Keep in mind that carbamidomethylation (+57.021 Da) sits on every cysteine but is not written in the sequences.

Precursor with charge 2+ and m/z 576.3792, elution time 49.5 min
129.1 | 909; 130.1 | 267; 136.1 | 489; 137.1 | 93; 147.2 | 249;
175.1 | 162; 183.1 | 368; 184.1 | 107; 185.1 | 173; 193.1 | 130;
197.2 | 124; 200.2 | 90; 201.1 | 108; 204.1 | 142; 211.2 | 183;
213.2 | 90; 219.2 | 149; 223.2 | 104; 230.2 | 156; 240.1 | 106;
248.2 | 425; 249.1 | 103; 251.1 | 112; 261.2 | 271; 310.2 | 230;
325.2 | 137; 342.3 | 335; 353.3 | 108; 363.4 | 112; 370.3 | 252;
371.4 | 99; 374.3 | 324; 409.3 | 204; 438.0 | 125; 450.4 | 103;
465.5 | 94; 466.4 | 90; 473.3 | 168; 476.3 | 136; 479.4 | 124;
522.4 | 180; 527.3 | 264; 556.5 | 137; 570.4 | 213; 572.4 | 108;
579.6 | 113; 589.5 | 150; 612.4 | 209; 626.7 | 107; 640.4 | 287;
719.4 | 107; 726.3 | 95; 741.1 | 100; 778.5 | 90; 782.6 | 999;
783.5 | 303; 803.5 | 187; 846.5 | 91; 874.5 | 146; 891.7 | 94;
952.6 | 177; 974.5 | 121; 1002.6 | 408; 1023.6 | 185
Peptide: KAGIPLVVLGGK
Reliability: secure, 99%
Modified residues: none; Molecular formula: C54H98N14O13; Calculated monoisotopic mass: 1150.7438 Da; Error: +0.1 ppm; Observed mass: 1150.744 Da
Assigned peaks: 147.2 = y1 +K, 204.1 = y2 +G, 261.2 = y3 +G, 374.3 = y4 +L, 473.3 = y5 +V, 572.4 = y6 +V, 782.6 = y8 +PL, 952.6 = y10 +GI, 1023.6 = y11 +A, 200.2 = b2 +KA, 370.3 = b4 +GI, 778.5 = b8, 891.7 = b9 +L, 129.1 = y1-18, 183.1 = b2-17, 240.1 = b3-17, 353.3 = b4-17, 450.4 = b5-17, 342.3 = a4, 783.5 = y8 M+1

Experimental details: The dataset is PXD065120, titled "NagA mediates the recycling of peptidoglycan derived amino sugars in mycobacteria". The sample was prepared from Mycolicibacterium smegmatis. Recorded for this sample: material: whole cells; medium: Middlebrook 7H9; time: mid-exponential phase (OD600 0.8); genotype: nagA deletion mutant. Enzyme used for proteolysis: trypsin. These spectra were measured on Orbitrap Fusion. Fragments were measured at unit resolution, so match them within 0.5 m/z.